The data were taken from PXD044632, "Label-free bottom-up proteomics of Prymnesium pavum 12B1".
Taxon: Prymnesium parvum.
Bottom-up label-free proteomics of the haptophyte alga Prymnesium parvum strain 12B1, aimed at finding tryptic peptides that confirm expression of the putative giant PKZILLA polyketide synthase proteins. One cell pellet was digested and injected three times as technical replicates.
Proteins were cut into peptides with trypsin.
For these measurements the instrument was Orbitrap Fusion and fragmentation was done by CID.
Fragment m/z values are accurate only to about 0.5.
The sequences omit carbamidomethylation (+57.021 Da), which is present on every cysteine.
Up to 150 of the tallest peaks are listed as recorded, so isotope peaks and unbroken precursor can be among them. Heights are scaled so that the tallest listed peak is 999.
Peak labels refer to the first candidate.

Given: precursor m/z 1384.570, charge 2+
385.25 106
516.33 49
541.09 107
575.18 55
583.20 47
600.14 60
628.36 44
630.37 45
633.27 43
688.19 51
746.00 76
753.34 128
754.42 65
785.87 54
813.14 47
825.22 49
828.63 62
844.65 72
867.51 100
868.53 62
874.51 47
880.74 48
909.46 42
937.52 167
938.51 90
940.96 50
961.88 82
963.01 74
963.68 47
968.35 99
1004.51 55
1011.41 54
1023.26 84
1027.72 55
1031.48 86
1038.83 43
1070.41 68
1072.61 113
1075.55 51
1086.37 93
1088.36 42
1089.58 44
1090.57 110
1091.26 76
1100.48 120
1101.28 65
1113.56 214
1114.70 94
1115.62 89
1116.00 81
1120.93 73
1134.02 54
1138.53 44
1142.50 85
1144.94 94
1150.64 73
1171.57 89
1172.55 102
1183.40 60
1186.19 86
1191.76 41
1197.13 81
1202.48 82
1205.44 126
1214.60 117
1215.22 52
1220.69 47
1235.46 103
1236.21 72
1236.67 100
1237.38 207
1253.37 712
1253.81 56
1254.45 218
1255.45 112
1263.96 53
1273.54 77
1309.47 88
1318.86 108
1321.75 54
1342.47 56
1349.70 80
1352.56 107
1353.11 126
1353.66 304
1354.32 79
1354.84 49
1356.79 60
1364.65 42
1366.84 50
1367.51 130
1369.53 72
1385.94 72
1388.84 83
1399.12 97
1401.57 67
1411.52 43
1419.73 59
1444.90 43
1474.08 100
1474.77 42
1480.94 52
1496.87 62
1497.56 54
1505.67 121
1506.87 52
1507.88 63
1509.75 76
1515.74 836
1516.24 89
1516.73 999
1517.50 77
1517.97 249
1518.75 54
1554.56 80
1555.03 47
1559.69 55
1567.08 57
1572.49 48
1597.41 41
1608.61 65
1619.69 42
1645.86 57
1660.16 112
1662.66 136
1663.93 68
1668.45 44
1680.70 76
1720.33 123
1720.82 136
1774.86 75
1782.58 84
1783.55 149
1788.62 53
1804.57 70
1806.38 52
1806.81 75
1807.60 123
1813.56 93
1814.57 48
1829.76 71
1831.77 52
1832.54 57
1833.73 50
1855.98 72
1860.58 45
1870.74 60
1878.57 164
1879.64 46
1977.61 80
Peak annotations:
m/z 937.52: y8
m/z 1100.48: y9 +Y
m/z 1214.60: y10 +N
m/z 1515.74: y13 +PGF
m/z 1662.66: y14 +M[Oxidation]
m/z 1806.81: y16 +SG
m/z 1253.37: b12
m/z 1554.56: b15 +PGF
m/z 1831.77: b17 +NY
m/z 1401.57: y12-NH3
m/z 630.37: b6-H2O
m/z 1031.48: b10-H2O
m/z 1088.36: b11-H2O
m/z 1235.46: b12-H2O
m/z 1813.56: b17-H2O
m/z 938.51: y8 isotope
ID: AMVDACNEASGM[Oxidation]PGFNYACDFVTPK (0.85)
Molecular formula: C117H174N30O40S4
Bond coverage: 6 of 24
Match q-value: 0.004
Organism: Prymnesium parvum
Precursor neutral mass: 2767.125 Da
Order not shown by the fragments: A1-A9, S10-G11, P13-F15, A18-K25